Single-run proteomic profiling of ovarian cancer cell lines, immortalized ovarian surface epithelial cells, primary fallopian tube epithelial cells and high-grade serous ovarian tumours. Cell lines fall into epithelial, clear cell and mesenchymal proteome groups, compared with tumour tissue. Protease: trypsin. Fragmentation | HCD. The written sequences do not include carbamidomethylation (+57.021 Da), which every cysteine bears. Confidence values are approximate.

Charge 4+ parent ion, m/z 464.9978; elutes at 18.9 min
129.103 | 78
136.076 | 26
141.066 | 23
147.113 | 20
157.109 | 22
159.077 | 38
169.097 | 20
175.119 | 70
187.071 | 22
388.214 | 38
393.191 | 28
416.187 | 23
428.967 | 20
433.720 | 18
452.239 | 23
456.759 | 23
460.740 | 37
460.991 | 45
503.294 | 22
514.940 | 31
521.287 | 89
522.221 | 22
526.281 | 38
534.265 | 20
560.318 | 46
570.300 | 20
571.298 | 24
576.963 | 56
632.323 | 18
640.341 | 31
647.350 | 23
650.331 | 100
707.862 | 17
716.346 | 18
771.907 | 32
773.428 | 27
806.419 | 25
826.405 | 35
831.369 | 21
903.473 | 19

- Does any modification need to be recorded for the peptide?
  No reportable modification.

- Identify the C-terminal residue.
  K, lysine.

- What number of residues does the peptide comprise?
  Its length is 16 residues.

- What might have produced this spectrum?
  1) KGEPEREKPGVESMRK - confident

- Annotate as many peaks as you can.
  y1-H2O+ 129.103, y1+ 147.113, internal GE-CO 159.077, b2-NH3+ 169.097, internal GE 187.071, y8++ 452.239, prec-NH3++++ 460.740, prec-NH3++++ iso1 460.991, y13+++ 514.940, y4+ 521.287, b9++ 526.281, y15+++ 576.963, y5-H2O+ 632.323, internal PEREK 640.341, y5+ 650.331, y13++ 771.907, y7+ 806.419, b7+ 826.405, y8+ 903.473